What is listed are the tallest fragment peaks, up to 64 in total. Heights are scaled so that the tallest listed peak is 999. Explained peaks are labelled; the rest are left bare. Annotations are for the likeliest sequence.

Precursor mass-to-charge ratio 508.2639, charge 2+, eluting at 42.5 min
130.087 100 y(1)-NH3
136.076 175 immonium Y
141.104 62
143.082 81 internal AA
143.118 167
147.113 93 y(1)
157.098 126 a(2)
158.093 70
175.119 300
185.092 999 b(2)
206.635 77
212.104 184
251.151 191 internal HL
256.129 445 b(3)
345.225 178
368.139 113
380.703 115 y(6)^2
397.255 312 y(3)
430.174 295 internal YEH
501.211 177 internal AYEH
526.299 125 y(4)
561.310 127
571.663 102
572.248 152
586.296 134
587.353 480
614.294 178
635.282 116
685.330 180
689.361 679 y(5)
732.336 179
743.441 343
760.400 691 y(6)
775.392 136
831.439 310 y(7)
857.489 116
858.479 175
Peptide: (ac)-AAAAYEHLK
Confidence: very high, 99%
Alternatives: n/a
Modified residues: acetylation on the N-terminus | Formula: C46H70N12O14 | Error: -0.2 ppm | Matched intensity: 58% | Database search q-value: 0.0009 | Source protein: Phosphatidylinositol-3-phosphatase SAC1 (Sacm1l, Q9EP69) | Residues: 2-10 | Taxon: Mus musculus | Order not shown by the fragments: A1-A2, H7-L8

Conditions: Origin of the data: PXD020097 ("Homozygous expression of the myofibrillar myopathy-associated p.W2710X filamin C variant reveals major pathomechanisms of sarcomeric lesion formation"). Taxonomy: Mus musculus. Sample details: material: soleus muscle fiber sarcoplasm, laser-microdissected; extract: tryptic digest. Cleavage enzyme: trypsin. Acquired on Q Exactive.